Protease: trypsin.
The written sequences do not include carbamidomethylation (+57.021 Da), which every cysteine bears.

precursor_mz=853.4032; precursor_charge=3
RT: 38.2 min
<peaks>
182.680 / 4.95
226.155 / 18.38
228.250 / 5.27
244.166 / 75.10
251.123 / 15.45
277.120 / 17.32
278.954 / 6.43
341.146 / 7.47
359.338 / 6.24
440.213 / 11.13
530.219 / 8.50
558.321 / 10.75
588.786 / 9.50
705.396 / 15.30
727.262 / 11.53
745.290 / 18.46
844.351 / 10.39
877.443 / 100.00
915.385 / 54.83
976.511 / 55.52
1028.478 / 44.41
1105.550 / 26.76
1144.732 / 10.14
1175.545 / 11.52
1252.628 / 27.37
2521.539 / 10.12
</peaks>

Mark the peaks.
877.443	y8
244.166	y2
976.511	y9
915.385	b8
1028.478	b9
1252.628	y11
1105.550	y10
745.290	b6
226.155	y2-H2O
277.120	internal FE
705.396	y6
727.262	b6-H2O
1175.545	b10
440.213	internal PNEV
558.321	y5
844.351	b7
341.146	b3-CH4SO

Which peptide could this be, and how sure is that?
EM[Oxidation]QPNEVAIFMFEVGDFSNIPK, probability 0.99